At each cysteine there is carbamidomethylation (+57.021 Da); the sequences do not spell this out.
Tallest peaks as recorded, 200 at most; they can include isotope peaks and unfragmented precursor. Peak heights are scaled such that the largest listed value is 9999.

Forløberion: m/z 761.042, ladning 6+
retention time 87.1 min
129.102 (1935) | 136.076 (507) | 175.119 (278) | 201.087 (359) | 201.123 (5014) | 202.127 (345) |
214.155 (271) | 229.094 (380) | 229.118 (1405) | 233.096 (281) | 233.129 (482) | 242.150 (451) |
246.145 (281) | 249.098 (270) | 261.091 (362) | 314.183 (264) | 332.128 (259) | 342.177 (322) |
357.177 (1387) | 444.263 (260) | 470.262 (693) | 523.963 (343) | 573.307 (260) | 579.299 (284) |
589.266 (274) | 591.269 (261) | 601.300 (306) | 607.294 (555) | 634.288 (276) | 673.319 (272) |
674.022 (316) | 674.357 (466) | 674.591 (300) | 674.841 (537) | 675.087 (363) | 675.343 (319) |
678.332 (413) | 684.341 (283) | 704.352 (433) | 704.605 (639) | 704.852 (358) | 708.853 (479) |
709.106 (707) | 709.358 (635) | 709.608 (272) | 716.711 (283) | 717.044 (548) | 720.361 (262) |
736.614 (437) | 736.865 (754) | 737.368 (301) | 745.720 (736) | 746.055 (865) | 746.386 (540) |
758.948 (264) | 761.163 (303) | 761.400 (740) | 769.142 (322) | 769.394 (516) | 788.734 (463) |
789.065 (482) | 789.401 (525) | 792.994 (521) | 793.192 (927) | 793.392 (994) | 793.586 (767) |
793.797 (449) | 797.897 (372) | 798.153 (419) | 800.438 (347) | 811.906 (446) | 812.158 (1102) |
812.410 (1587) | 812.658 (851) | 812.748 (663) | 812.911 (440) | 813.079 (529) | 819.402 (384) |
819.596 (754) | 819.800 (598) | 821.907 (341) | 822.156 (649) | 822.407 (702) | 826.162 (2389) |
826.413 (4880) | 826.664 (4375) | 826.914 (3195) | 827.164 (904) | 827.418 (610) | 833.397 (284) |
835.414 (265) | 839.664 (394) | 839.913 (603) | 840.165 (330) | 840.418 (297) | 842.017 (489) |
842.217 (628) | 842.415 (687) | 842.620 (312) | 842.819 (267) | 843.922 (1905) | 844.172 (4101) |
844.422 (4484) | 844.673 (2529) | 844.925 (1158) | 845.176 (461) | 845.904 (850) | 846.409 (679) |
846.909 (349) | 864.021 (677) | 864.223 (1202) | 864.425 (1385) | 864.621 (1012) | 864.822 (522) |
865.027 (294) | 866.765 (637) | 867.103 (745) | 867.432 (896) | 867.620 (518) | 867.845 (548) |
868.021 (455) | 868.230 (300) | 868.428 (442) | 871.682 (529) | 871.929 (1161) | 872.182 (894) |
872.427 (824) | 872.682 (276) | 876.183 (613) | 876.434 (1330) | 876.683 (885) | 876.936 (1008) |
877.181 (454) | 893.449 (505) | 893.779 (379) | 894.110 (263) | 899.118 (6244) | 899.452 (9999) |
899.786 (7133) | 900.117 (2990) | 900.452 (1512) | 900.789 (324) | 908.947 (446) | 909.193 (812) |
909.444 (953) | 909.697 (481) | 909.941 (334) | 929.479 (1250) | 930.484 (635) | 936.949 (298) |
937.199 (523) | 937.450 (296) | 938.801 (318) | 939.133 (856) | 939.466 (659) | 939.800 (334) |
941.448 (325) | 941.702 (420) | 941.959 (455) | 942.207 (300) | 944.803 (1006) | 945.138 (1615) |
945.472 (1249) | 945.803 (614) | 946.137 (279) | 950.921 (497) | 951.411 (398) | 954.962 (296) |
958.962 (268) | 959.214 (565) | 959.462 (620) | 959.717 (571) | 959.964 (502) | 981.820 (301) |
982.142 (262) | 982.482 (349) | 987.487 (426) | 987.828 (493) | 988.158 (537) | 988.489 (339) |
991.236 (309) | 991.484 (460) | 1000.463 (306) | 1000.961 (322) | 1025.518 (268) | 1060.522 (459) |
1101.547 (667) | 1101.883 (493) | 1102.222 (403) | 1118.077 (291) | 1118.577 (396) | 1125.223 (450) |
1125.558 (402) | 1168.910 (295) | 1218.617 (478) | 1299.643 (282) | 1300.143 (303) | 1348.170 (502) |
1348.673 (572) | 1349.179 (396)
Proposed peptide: DLQLMKAEMEAGGNIQHPYAESGATGYEMRQLQQQNVRLR
How sure: 90%
Elemental formula: C192H310N60O63S3; Calculated monoisotopic mass: 4560.2060 Da; Backbone bonds with an ion: 18 of 39; Protein match: Dynactin subunit 1 (LOC113492373, A0A7E5VBP3); Organism: Trichoplusia ni; Measured neutral mass: 4560.208 Da
Annotation: 899.452 y23³⁺ M+1; 899.786 y23³⁺ M+2; 899.118 y23³⁺; 201.123 a2; 900.117 y23³⁺ M+3; 945.138 y24³⁺ M+1; 812.410 y21³⁺; 229.118 b2; 357.177 b3; 929.479 b8; 945.472 y24³⁺ M+2; 944.803 y24³⁺; 867.432 y22³⁺ M+2; 746.055 y19³⁺ M+1; 867.103 y22³⁺ M+1; 745.720 y19³⁺; 470.262 b4; 812.748 y21³⁺ M+1; 866.765 y22³⁺; 930.484 b8 M+1; 945.803 y24³⁺ M+3; 1348.673 y23²⁺ M+1; 717.044 y18³⁺ M+1; 746.386 y19³⁺ M+2; 988.158 y25³⁺ M+2; 813.079 y21³⁺ M+2; 789.401 y20³⁺ M+2; 136.076 Y immonium; 1348.170 y23²⁺; 987.828 y25³⁺ M+1; 789.065 y20³⁺ M+1; 674.357 y16³⁺ M+1; 788.734 y20³⁺; 1060.522 b9; 987.487 y25³⁺; 1118.577 y19²⁺ M+1; 1349.179 y23²⁺ M+2; 229.094 internal-GGN; 800.438 b7; 202.127 a2 M+1; 523.963 y12³⁺; 988.489 y25³⁺ M+3; 342.177 internal-QNV; 674.022 y16³⁺; 601.300 b5; 1300.143 y22²⁺ M+1; 1118.077 y19²⁺; 716.711 y18³⁺; 1299.643 y22²⁺; 175.119 y1; 444.263 internal-LMKA; 573.307 a5; 332.128 internal-AEM

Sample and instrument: Biological source: Trichoplusia ni. Conditions of this sample: strain: High Five cells; material: purified recombinant human UBR4/KCMF1/CALM1 complex with copurified insect proteins; extract: HisTrap affinity and size-exclusion purification. Digestion of the proteins employed Asp-N. Which instrument and fragmentation? Orbitrap Exploris 480 and HCD.